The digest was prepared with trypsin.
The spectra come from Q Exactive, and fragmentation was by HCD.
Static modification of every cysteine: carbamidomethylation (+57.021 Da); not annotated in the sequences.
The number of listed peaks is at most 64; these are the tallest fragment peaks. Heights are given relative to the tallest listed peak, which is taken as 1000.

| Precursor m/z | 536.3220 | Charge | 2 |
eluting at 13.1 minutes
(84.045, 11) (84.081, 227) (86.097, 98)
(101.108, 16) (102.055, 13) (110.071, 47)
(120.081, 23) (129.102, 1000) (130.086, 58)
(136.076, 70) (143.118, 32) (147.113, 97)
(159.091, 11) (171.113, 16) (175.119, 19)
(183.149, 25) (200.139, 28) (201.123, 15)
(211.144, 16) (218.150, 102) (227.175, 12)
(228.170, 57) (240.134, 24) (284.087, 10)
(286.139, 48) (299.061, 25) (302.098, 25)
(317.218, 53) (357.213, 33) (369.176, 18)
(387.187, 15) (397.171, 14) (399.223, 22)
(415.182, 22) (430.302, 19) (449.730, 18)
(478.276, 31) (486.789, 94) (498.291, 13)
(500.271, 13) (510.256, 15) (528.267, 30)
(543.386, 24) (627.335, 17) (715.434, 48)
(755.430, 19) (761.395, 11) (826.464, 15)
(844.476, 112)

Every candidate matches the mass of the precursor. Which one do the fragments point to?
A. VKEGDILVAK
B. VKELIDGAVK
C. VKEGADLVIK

A: VKEGDILVAK.

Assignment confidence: 90%
Peak labels:
84.05: imm E-H2O
84.08: imm K-NH3
86.10: imm L/I
101.11: imm K
102.06: imm E
129.10: y1-H2O
130.09: y1-NH3
147.11: y1
200.14: y2-H2O
201.12: y2-NH3
211.14: b2-NH3
218.15: y2
228.17: b2
284.09: int EGD-H2O
286.14: int GDI
302.10: int EGD
317.22: y3
357.21: b3
399.22: int GDIL
415.18: int EGDI
430.30: y4
478.28: y9-NH3 2+
486.79: y9 2+
543.39: y5
715.43: y7
755.43: b7
826.46: y8-H2O
844.48: y8